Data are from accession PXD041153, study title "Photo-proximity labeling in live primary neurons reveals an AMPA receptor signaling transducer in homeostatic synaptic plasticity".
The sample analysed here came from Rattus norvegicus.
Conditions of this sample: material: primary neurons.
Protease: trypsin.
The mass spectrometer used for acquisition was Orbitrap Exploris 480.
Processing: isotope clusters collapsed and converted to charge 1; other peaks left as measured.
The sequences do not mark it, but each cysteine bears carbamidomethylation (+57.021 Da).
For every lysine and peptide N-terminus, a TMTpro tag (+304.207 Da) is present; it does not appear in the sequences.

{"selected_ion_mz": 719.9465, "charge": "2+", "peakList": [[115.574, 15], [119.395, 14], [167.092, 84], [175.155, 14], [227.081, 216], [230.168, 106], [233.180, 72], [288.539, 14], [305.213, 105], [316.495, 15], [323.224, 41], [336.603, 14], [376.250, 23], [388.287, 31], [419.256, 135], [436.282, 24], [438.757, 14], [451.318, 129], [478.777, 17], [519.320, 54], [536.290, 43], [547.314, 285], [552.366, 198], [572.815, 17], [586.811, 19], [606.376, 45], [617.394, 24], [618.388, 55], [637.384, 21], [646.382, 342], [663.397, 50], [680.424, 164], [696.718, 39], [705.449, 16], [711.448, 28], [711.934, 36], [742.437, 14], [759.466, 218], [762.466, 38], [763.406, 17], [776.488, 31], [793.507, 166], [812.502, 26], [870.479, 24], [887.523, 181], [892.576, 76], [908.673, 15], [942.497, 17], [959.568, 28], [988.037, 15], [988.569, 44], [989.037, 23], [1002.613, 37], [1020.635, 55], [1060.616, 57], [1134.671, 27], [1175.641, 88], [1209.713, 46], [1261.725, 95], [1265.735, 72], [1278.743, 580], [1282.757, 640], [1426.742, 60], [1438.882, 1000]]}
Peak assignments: y1 +K at 451.318, y2 +T at 552.366, y3 +Q at 680.424, y4 +L at 793.507, y5 +V at 892.576, y6 +Q at 1020.635, b1 +N at 419.256, b2 +Q at 547.314, b3 +V at 646.382, b4 +L at 759.466, b5 +Q at 887.523, b6 +T at 988.569, y3-NH3 at 663.397, y4-NH3 at 776.488, b4-NH3 at 742.437, a2 at 519.320, a3 at 618.388, parent at 1438.882, tag ion at 305.213
Match: NQVLQTK (99%)
Elemental formula: C51[13C]14H113N13[15N]4O18 | Calculated mass: 1437.8801 Da | Explained intensity: 53% | Bond coverage: 6 of 6 | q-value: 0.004 | Precursor neutral mass: 1437.878 Da | Termini: one end was not made by the enzyme | Residues the ladder does not order: none